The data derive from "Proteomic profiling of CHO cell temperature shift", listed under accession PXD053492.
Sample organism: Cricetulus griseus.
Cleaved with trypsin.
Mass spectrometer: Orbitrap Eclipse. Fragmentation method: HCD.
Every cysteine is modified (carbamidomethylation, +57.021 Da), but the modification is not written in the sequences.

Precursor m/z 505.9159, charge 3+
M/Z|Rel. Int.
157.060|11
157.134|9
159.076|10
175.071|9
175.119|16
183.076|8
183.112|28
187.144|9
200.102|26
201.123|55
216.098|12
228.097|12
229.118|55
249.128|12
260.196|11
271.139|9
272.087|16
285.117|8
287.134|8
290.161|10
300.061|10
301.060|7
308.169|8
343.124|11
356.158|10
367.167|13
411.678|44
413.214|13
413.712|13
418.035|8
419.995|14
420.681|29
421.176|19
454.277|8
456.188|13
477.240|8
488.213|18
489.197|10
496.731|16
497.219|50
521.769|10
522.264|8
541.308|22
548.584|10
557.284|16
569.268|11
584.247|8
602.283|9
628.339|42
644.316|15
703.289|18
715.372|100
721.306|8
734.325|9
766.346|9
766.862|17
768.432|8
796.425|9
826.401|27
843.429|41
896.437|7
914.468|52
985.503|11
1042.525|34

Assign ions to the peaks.
260.196 y2 +IK | 454.277 y4 +GH | 541.308 y5 +S | 628.339 y6 +S | 715.372 y7 +S | 843.429 y8 +Q | 914.468 y9 +A | 985.503 y10 +A | 1042.525 y11 +G | 521.769 y11 2+ | 557.284 y12 2+ +A | 644.316 y14 2+ +SS | 229.118 b2 +LD | 826.401 y8-NH3 | 413.214 y8-H2O 2+ | 201.123 a2 | 157.060 internal SS-H2O | 159.076 internal SA | 175.071 internal SS | 200.102 internal AQ | 216.098 internal QS | 271.139 internal AAQ | 287.134 internal AQS | 308.169 internal GHI | 413.712 y8-H2O 2+ iso1

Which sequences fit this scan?
LDSSAGAAQSSSGHIK
Match confidence: secure, 99%

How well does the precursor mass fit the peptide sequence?
Theoretical m/z 505.9181; mass error -4.4 ppm.